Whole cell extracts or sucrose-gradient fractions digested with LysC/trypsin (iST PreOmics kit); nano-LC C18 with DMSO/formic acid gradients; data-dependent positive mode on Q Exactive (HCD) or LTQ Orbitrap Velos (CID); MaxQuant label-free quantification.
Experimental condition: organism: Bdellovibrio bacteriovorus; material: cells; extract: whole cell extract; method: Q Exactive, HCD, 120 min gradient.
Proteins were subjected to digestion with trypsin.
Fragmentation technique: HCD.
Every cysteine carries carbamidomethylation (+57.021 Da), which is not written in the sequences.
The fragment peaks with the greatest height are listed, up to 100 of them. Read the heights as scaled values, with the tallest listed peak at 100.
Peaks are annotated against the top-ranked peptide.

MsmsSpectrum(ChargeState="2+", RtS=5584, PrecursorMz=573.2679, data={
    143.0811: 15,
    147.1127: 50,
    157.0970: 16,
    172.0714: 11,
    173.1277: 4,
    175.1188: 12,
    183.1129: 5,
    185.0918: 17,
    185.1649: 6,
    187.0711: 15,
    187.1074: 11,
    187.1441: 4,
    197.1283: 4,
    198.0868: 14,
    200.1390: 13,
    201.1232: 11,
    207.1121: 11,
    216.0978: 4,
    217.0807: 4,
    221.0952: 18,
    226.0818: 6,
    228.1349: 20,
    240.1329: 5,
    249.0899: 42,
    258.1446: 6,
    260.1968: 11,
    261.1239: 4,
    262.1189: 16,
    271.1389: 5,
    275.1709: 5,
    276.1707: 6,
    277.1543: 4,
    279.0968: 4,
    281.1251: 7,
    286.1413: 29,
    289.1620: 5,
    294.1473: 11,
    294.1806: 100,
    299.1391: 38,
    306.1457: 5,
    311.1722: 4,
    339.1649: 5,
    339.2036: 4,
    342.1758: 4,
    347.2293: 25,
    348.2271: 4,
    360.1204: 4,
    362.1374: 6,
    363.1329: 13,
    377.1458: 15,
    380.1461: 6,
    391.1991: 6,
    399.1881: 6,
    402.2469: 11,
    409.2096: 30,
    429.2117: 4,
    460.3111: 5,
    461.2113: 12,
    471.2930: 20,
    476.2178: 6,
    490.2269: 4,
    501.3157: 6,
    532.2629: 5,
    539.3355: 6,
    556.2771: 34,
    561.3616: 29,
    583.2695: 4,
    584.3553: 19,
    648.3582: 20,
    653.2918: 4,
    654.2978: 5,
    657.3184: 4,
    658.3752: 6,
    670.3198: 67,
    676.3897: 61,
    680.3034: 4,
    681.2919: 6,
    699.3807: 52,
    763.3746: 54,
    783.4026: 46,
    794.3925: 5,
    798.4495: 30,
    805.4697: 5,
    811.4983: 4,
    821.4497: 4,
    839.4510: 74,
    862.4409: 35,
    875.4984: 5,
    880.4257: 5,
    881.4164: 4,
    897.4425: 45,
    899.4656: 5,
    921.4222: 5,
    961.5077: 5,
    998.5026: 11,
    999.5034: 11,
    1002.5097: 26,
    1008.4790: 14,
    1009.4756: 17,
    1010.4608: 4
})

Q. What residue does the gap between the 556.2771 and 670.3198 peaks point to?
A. Gap of 114.0427 observed, consistent with residue mass 114.0429 for asparagine (N).

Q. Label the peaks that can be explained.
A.
147.1127 y(1)
294.1806 y(2)
409.2096 y(3)
556.2771 y(4)
670.3198 y(5)
783.4026 y(6)
897.4425 y(7)
998.5026 y(8)
249.0899 b(2)
363.1329 b(3)
476.2178 b(4)
276.1707 y(2)-H2O
277.1543 y(2)-NH3
391.1991 y(3)-H2O
653.2918 y(5)-NH3
880.4257 y(7)-NH3
185.0918 b(2)-CH4SO
221.0952 a(2)
342.1758 int NIN
377.1458 int NFD
490.2269 int INFD
999.5034 y(8) isotope

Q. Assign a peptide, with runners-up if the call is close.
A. M[Oxidation]TNINFDFK
How sure: confident, 99%
Other contenders: none
Likely co-fragmented peptide: AAYYDTLSLK, charge 2, m/z 572.80; its peaks: b(2) 143.0811, y(2) 260.1968, b(3) 306.1457, y(3) 347.2293, y(4) 460.3111, y(5) 561.3616, y(6) 676.3897, y(7) 839.4510, y(8) 1002.5097